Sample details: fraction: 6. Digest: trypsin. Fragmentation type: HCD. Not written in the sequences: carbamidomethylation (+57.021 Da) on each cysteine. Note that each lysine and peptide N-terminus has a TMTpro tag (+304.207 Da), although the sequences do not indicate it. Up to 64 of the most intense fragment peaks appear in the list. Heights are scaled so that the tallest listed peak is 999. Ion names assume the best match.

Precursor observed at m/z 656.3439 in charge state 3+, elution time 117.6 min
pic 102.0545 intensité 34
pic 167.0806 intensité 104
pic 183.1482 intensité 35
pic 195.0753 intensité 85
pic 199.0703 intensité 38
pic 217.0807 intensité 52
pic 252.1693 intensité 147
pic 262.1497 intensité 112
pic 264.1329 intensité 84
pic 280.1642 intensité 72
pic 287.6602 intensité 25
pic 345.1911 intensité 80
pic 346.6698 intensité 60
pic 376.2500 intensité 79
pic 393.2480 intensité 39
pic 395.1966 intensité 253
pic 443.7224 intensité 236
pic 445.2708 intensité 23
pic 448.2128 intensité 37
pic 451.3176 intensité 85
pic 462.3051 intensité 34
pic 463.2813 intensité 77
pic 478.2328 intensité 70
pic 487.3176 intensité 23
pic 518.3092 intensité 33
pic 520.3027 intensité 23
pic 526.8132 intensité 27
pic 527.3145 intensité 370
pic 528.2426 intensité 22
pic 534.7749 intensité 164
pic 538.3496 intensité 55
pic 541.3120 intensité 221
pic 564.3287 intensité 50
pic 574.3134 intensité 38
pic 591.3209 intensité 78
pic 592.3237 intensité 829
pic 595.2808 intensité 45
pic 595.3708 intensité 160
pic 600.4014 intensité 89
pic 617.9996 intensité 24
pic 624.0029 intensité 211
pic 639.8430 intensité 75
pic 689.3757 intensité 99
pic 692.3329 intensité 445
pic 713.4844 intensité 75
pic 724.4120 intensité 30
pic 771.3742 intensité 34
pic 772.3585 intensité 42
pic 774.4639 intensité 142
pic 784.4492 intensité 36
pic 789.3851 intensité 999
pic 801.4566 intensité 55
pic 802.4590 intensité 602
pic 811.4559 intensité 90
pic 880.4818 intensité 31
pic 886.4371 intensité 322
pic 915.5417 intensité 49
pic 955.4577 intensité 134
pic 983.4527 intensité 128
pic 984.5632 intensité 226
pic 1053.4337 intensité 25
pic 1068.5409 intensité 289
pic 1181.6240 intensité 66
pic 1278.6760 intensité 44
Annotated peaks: E immonium = 102.0545, y1 = 451.3176, b2-H3PO4 = 487.3176, y2 = 538.3496, y3 = 595.3708, b3-H3PO4 = 600.4014, b4-H3PO4 = 713.4844, y4 = 724.4120, b4 = 811.4559, b5-H2O = 880.4818
Possible sequences:
1. LS(+79.97)IISEESEGSK	75%